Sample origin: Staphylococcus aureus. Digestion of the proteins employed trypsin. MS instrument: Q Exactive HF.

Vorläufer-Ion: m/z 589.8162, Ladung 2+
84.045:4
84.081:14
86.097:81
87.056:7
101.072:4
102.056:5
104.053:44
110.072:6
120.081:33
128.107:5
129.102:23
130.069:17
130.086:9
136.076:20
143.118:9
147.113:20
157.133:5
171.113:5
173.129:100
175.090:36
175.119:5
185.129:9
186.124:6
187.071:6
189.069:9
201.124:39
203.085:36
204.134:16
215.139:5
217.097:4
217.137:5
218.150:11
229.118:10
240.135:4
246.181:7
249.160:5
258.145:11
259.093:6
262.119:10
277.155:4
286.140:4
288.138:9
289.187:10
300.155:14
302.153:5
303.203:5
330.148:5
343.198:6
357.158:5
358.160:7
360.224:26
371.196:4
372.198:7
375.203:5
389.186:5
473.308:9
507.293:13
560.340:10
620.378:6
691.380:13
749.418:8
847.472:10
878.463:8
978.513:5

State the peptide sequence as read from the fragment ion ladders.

Neutral mass 1177.618 Da (precursor m/z 589.8162, 2+).

y series, read from the C-terminus, starting from water plus a proton (19.018):
y1 147.113: +128.095 = K
y2 204.134: +57.021 = G
y3 303.203: +99.069 = V
y4 360.224: +57.021 = G
y5 473.308: +113.084 = L/I
y6 560.340: +87.032 = S
y7 691.380: +131.040 = M
y 847.472: +156.092 = a gap (could be R, or G + V, in either order)
y 978.513: +131.041 = M
Subtract the last y ion from the whole peptide (MH+): 200.11 = a gap (could be L/I + S, or T + V, in either order)

b series read N-terminus first; origin at a proton (1.007):
b2 201.124: +200.117 = a gap (could be L/I + S, or T + V, in either order)
b4 389.186: +188.062 = a gap (could be G + M, or S + T, in either order)

From b 389.186, y 847.472 and the neutral mass: 57.03 = G
From b 389.186, y 691.380 and the neutral mass: 99.07 = V

So far the sequence reads <gap 200.117>MGVMSLGVGK, with masses in place of the unread parts. L stands for leucine or isoleucine, which have the same mass.

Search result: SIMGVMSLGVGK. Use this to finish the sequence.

200.117 = SI (calculated 200.116)
Peptide mass: 1177.620 Da (calculated).

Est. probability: 99%
Marked peaks: imm K-NH3 84.081 | imm L/I 86.097 | imm M 104.053 | y1-H2O+ 129.102 | y1-NH3+ 130.086 | int(LG-CO) 143.118 | y1+ 147.113 | int(LG) 171.113 | a2+ 173.129 | y2-H2O+ 186.124 | int(MG) 189.069 | b2+ 201.124 | y2+ 204.134 | int(SLG-H2O) 240.135 | int(SLG) 258.145 | int(MGV) 288.138 | y3+ 303.203 | y4-NH3+ 343.198 | y4+ 360.224 | b4+ 389.186 | y5+ 473.308 | y6+ 560.340 | y7+ 691.380 | y9+ 847.472 | y10+ 978.513
Looks chimeric with: MAVEEIFNVK, 2+, precursor 590.31. Ions: b2+ 203.085 | y2+ 246.181 | b3+ 302.153 | y4+ 507.293 | y5+ 620.378 | y6+ 749.418 | y7+ 878.463